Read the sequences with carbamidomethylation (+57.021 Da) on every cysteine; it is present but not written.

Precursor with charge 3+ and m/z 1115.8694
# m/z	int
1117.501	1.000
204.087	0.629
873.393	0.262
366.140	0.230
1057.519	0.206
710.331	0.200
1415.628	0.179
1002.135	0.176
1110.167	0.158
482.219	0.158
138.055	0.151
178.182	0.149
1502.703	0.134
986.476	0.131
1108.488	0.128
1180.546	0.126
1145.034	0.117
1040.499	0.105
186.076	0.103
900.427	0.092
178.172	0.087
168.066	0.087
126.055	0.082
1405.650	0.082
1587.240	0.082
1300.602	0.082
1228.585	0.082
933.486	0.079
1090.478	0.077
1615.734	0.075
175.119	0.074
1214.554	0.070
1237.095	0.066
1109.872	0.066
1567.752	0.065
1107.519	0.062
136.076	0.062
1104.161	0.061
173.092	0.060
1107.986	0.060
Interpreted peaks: y1 +R = 175.119; y3 +CF = 482.219; y5 +DI = 710.331; y6 +Y = 873.393; y7 +L = 986.476; y8 +A = 1057.519; y10 +NE = 1300.602; y11 +D = 1415.628; y13 +SI = 1615.734; b14 = 1567.752; b20^2 = 1145.034; b21^2 +A = 1180.546; b22^2 +L = 1237.095; y8-NH3 = 1040.499; b16-H2O^2 = 900.427; b22-NH3^2 = 1228.585; imm Y = 136.076
Putative IDs:
#1 TLSVHQLVENTDETYSIDNEALYDICFR: very likely, 90%
Formula: C145H221N37O52S
Theoretical neutral mass: 3344.5507 Da
Precursor mass error: +10.7 ppm
Share of listed intensity explained: 35%
Bond coverage: 10 of 27
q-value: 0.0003
Order not fixed by the main ion series: T1-T14, S16-I17, N19-E20, D24-I25, C26-F27

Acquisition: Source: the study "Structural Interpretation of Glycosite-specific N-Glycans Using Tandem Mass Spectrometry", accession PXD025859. Sample details: organism: Mus musculus; material: brain; treatment: sialidase. The protease here was trypsin. Which instrument and fragmentation? Orbitrap Fusion Lumos and HCD.